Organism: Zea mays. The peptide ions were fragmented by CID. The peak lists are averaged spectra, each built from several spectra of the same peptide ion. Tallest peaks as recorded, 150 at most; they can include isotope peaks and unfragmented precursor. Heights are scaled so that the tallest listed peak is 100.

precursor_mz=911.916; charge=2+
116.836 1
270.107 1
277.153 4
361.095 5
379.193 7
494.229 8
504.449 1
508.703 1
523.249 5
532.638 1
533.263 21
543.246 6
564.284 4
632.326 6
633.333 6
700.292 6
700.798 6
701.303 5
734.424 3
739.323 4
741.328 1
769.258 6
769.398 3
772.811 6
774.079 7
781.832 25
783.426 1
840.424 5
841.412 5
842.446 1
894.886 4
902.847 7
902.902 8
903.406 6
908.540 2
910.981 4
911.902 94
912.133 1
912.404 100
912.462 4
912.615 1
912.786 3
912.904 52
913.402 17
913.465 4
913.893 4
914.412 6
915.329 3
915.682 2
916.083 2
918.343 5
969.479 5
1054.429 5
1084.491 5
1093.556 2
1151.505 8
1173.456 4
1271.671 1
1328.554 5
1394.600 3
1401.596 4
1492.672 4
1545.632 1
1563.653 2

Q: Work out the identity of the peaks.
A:
* 533.263 = y4
* 632.326 = y5
* 769.398 = y6
* 840.424 = y7
* 969.479 = y8
* 1084.491 = y9
* 1328.554 = y11
* 700.292 = y12(2+)
* 781.832 = y13(2+)
* 739.323 = b6
* 1054.429 = b9
* 1545.632 = y13-NH3
* 1173.456 = b10-H2O
* 902.902 = p-H2O(2+)
* 911.902 = p(2+)
* 277.153 = int LY
* 700.798 = y12(2+) isotope
* 701.303 = y12(2+) 2nd isotope
* 903.406 = p-H2O(2+) isotope
* 912.404 = p(2+) isotope

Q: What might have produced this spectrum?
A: FLYADEDEAHVTQER - 99%

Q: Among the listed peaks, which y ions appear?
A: y4, y5, y6, y7, y8, y9, y11, y12 and y13.

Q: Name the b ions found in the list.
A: b6 and b9.

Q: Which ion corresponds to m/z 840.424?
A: mz=840.424; ion=y7; description=the last 7 residues (AHVTQER), charge 1+